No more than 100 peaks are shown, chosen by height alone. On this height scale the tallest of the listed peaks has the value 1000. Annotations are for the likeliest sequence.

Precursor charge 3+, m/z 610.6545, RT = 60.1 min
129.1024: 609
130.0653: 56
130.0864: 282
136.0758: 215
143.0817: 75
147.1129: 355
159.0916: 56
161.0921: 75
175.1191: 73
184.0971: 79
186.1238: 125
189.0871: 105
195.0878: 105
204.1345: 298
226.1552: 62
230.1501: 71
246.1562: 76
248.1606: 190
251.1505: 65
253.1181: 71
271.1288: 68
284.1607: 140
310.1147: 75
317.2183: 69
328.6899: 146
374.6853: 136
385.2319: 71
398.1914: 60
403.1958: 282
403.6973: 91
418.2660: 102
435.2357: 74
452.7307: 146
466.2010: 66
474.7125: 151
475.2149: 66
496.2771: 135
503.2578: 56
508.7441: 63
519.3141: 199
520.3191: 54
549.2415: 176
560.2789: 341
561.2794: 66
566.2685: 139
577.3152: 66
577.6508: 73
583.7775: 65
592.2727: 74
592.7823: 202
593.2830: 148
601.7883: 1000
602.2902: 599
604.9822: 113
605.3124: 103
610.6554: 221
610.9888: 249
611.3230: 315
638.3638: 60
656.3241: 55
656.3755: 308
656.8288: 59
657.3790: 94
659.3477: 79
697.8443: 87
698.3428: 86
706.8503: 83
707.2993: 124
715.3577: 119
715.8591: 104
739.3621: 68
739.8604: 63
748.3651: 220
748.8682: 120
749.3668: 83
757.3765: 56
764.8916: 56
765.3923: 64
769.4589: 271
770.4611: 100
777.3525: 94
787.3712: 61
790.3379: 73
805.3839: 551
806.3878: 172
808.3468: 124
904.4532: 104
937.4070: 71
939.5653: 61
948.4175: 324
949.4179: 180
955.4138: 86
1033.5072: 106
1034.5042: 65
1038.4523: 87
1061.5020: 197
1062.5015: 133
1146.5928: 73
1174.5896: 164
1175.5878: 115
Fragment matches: y1 (147.1129), y2 (204.1345), y3 (317.2183), y4 (418.2660), y5 (519.3141), y6 (656.3755), y6++ (328.6899), y7 (769.4589), y7++ (385.2319), y9 (939.5653), b4 (549.2415), b5 (777.3525), b7 (948.4175), b7++ (474.7125), b8 (1061.5020), b9 (1174.5896), b10++ (656.3241), b11++ (706.8503), b12++ (757.3765), y1-H2O (129.1024), y1-NH3 (130.0864), y2-H2O (186.1238), y6-H2O (638.3638), b7-NH3++ (466.2010), b11-H2O++ (697.8443), b12-H2O++ (748.3651), a8 (1033.5072), a9 (1146.5928), precursor-NH3+++ (604.9822), precursor+++ (610.6554), immonium Y (136.0758), b7++ isotope (475.2149), y5 isotope (520.3191), precursor-NH3+++ isotope (605.3124), precursor+++ isotope (610.9888), precursor+++ 2nd isotope (611.3230), b10++ isotope (656.8288), y6 isotope (657.3790), b11-H2O++ isotope (698.3428), b12-H2O++ isotope (748.8682), b12-H2O++ 2nd isotope (749.3668), y7 isotope (770.4611), b7 isotope (949.4179), a8 isotope (1034.5042), b8 isotope (1062.5015), b9 isotope (1175.5878)
Call: YRNDK(+100.02)NGIIHTTIGK
Confidence in the match: 0.90
Chemical formula: C79H128N24O26
Mass error: -0.8 ppm
Bond coverage: 11 of 14
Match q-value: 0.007
Precursor neutral mass: 1828.942 Da
Stretches of unproven order: Y1-D4

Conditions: Enzyme: trypsin. Instrument used: Q Exactive HF. Fragmentation used: HCD.